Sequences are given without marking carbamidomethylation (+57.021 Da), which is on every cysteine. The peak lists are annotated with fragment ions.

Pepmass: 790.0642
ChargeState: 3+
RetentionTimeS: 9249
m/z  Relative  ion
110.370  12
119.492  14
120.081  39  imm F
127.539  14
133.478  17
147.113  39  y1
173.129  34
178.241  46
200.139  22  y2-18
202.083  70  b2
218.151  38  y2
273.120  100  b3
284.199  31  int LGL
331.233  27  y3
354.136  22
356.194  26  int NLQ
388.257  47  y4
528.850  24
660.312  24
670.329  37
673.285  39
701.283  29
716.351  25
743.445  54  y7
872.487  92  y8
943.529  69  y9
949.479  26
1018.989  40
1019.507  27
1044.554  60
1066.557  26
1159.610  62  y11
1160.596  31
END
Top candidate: SNALYNLQSAFDTAENQLGLAK
Reliability: 99%
Theoretical neutral mass: 2367.1707 Da; Precursor mass error: +0.0 ppm; Matched intensity: 57%; Bonds covered: 10 of 21; Protein match: Spectrin beta chain (unc-70, E0AHA7); Residues whose order the peaks leave open: S1-N2, L4-F11, D12-T13, N16-L18

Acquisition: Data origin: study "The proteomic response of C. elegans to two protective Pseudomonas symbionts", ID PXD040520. Biological source: Caenorhabditis elegans. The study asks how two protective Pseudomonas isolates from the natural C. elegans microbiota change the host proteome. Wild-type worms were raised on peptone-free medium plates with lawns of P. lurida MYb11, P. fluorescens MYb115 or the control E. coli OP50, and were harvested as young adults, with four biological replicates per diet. Recorded for this sample: material: whole body; genotype: wild type; treatment: Escherichia coli OP50 (control); time: 12 h post L4 (young adult); medium: peptone-free medium plates. enzyme=trypsin. The spectra come from Orbitrap Fusion Lumos, and fragmentation was by HCD.